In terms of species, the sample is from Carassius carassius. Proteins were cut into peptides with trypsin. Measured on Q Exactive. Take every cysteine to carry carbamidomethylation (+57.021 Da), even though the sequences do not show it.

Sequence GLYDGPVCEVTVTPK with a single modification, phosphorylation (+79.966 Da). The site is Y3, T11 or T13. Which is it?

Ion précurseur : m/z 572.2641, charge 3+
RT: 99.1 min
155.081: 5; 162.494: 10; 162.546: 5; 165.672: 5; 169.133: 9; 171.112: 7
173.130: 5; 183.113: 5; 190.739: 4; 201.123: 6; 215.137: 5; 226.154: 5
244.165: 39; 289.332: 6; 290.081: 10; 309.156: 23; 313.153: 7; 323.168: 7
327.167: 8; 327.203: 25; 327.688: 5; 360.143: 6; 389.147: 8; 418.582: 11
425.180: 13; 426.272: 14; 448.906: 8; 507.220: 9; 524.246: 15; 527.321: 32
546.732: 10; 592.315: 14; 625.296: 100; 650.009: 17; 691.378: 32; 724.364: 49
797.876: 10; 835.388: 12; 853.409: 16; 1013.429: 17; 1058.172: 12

What is seen for y3 at 425.180 and y4 at 524.246 fits T13 and does not fit T11. T13 accounts for y5 at 625.296, y6 at 724.364 and y8 at 1013.429, which Y3 cannot do. The site turns out to be T13: GLYDGPVCEVTVT(+79.97)PK.

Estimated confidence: 0.99
Ion assignments: y5 at 625.296; y6 at 724.364; y2 at 244.165; y5-98 at 527.321; y3-98 at 327.203; y8 at 1013.429; y7 at 853.409; y4 at 524.246; y4-98 at 426.272; y3 at 425.180; y7-18 at 835.388; CE internal at 290.081; y8^2 at 507.220; VCE internal at 389.147; y5^2 at 313.153; b2 at 171.112; VT internal at 201.123; y2-18 at 226.154; VT-18 internal at 183.113; GP internal at 155.081; VT-28 internal at 173.130